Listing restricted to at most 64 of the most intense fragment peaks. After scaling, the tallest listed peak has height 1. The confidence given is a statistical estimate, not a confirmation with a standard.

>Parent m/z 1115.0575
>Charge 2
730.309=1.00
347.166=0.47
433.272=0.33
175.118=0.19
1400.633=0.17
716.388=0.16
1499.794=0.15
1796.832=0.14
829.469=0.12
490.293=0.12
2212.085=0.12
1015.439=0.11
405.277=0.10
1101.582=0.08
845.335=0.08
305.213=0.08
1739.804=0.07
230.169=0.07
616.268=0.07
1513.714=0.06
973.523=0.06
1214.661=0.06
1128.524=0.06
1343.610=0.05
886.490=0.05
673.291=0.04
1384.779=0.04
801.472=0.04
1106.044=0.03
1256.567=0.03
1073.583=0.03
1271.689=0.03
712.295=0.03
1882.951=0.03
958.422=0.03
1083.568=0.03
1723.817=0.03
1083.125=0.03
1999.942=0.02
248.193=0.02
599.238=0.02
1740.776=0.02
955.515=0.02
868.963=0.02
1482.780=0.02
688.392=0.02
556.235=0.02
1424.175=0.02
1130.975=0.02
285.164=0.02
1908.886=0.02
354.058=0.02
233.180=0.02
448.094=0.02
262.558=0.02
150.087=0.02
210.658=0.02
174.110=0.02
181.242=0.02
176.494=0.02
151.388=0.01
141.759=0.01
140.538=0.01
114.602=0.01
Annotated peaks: y1 175.118 | y3 347.166 | y6 616.268 | y7 673.291 | y8 730.309 | y9 845.335 | y10 958.422 | y11 1015.439 | y12 1128.524 | y13 1256.567 | y14 1343.610 | y15 1400.633 | y16 1513.714 | y18 1739.804 | y19 1796.832 | b1 433.272 | b2 490.293 | b4 716.388 | b5 829.469 | b6 886.490 | b7 973.523 | b8 1101.582 | b9 1214.661 | b10 1271.689 | b11 1384.779 | b12 1499.794 | b17 1882.951 | y6-17 599.238 | y8-18 712.295 | b7-18 955.515 | b8-18 1083.568 | b12-17 1482.780 | a1 405.277 | a4 688.392 | a5 801.472 | a8 1073.583 | prec-18^2+ 1106.044 | intact tag 305.213
Rank 1: [TMTpro]-QGPELGSQLGLDGGPGDGDR
Estimated probability: 0.99
Monoisotopic mass: 2228.0994 Da | Error: +0.5 ppm | Source protein: Enhancer of mRNA-decapping protein 4 (Edc4, Q3UJB9) | Protein positions: 790-809 | Taxon: Mus musculus

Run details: The origin of the sample is Mus musculus. Recorded for this sample: strain: C57BL/6J; genotype: wild type; mixed in run: ages 6, 15, 24 and 30 months. Enzymatic digestion was performed using trypsin. Note that the instrument was Orbitrap Fusion Lumos.